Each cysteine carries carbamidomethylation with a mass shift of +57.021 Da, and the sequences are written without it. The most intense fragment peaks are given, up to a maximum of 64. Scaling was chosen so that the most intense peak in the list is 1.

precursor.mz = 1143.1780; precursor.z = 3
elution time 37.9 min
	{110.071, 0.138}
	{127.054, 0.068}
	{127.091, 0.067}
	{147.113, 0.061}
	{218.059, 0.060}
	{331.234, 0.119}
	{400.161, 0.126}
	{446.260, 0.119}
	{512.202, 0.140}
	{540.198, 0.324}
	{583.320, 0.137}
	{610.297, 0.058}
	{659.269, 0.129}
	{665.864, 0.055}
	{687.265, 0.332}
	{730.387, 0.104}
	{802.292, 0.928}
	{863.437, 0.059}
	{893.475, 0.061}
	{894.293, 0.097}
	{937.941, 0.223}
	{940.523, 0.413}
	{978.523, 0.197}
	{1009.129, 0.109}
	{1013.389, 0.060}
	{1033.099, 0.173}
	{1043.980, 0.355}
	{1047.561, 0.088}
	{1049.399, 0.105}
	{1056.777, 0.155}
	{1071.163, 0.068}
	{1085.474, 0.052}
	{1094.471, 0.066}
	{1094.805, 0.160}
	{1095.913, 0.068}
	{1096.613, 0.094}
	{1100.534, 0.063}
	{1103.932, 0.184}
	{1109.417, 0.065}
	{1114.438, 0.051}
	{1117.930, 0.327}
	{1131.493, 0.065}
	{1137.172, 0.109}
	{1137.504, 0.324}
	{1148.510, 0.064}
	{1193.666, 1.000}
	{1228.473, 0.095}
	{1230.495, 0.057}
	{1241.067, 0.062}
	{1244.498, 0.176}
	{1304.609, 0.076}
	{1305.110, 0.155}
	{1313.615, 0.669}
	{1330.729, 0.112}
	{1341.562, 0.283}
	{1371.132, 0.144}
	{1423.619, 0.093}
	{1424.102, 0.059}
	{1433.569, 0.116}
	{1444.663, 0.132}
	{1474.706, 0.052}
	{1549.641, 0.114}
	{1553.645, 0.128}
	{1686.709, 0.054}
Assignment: GCGQHFDPNTNLPDSCCHHPGVPIFHDALK - firm, 99%
PTMs: only the fixed ones; Explained intensity: 76%; Bond coverage: 18 of 29; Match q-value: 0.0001; Measured neutral mass: 3426.512 Da
Assigned peaks:
147.113,y1+ +K
331.234,y3+ +AL
446.260,y4+ +D
583.320,y5+ +H
730.387,y6+ +F
940.523,y8+ +PI
1096.613,y10+ +GV
1193.666,y11+ +P
1330.729,y12+ +H
665.864,y12++
937.941,y16++
1043.980,y18++ +PD
1313.615,y23++
1371.132,y24++ +D
1444.663,y25++ +F
218.059,b2+ +GC
540.198,b5+ +GQH
687.265,b6+ +F
802.292,b7+ +D
1013.389,b9+ +PN
1114.438,b10+ +T
1228.473,b11+ +N
1341.562,b12+ +L
1553.645,b14+ +PD
1049.399,b18++
1117.930,b19++ +H
1244.498,b22++ +PGV
1304.609,y23-H2O++
1305.110,y23-NH3++
1109.417,b19-NH3++
512.202,a5+
659.269,a6+
1137.172,parent-H2O+++
1137.504,parent-NH3+++
400.161,HFD internal
610.297,PIFHD internal
110.071,immonium H

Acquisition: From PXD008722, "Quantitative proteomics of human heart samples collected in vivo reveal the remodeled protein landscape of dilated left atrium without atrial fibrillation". Sample species: Homo sapiens. Recorded for this sample: material: right atrium biopsy; clinical group: mitral valve regurgitation; fraction: 8. Enzymatic digestion was performed using trypsin. The fragmentation method was HCD, and the measurements were made on Q Exactive.